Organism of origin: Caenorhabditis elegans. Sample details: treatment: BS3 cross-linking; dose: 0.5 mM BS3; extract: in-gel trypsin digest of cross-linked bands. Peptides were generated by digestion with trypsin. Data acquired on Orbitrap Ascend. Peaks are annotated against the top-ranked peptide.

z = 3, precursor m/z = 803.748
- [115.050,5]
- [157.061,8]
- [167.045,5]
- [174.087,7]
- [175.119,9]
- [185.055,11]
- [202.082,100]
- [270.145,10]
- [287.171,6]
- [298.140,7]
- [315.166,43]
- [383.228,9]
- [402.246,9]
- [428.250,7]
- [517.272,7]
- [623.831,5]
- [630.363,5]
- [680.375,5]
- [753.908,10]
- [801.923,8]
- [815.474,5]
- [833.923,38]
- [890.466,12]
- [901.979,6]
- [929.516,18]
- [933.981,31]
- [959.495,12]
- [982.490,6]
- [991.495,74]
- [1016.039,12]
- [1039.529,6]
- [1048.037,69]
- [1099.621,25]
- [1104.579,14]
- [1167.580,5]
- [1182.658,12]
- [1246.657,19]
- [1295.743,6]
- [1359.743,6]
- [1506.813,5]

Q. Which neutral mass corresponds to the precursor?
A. (m/z − 1.00728) × 3 = 2408.222 Da.

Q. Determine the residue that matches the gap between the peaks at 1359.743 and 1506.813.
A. The gap amounts to 147.070; the matching residue is phenylalanine (F) at residue mass 147.068.

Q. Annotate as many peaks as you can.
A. 175.119: y1; 402.246: y3; 517.272: y4; 630.363: y5; 815.474: y6; 929.516: y7; 1099.621: y9; 1246.657: y10; 623.831: y10^2; 1359.743: y11; 680.375: y11^2; 1506.813: y12; 753.908: y12^2; 833.923: y13^2; 890.466: y14^2; 933.981: y15^2; 991.495: y16^2; 1048.037: y17^2; 1104.579: y18^2; 202.082: b2; 315.166: b3; 428.250: b4; 1182.658: y10-64; 1295.743: y11-64; 801.923: y13-64^2; 901.979: y15-64^2; 959.495: y16-64^2; 982.490: y16-18^2; 1016.039: y17-64^2; 1039.529: y17-17^2; 185.055: b2-17; 298.140: b3-17; 174.087: a2; 287.171: a3

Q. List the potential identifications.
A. SNILDSIC[Carbamidomethyl]FIM[Oxidation]GINK[Carbamidomethyl]LDNIR, probability 90%